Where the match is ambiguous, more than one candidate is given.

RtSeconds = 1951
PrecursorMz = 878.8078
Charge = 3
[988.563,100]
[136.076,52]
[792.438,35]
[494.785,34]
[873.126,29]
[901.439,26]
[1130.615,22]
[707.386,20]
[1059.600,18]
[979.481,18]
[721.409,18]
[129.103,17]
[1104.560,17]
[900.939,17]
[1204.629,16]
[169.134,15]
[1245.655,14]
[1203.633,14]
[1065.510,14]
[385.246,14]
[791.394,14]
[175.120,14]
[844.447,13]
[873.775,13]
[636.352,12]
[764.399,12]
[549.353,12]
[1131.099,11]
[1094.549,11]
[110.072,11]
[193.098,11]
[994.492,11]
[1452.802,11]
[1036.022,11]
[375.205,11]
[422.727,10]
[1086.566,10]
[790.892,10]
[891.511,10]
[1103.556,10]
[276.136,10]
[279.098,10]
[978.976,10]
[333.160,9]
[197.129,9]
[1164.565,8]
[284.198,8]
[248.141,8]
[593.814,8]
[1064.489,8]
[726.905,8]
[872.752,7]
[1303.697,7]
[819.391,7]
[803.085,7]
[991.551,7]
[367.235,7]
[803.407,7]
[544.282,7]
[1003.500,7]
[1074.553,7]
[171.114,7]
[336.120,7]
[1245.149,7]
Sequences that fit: {"QFVLQEQTHAPVIADLHAAGVSFR": "90%"}
PTMs: none | Molecular formula: C119H184N34O34 | Intensity explained: 20% | Source protein: Uncharacterized protein (DVU_0595, Q72EI3) | Species: Nitratidesulfovibrio vulgaris | Order not shown by the fragments: Q1-F2, L4-A10, P11-L16, A19-F23
Assigned peaks: 110.072: H immonium, 175.120: y1, 248.141: a2, 276.136: b2, 284.198: int(VIA), 375.205: b3, 422.727: y8++, 636.352: y6, 707.386: y7, 726.905: y14++, 844.447: y8, 873.126: precursor-NH3+++, 1245.149: y23-NH3++, 1245.655: y23-NH3++ 13C, 1452.802: y14

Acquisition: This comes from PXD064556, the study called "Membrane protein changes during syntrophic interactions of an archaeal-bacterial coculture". Species in the dataset: Nitratidesulfovibrio vulgaris str. Hildenborough and Methanococcus maripaludis S2. Recorded for this sample: material: whole cells; medium: CCMA medium, anaerobic, 37 °C; time: stationary phase. The protease here was trypsin. Note that the data were acquired on Orbitrap Exploris 480 with HCD fragmentation.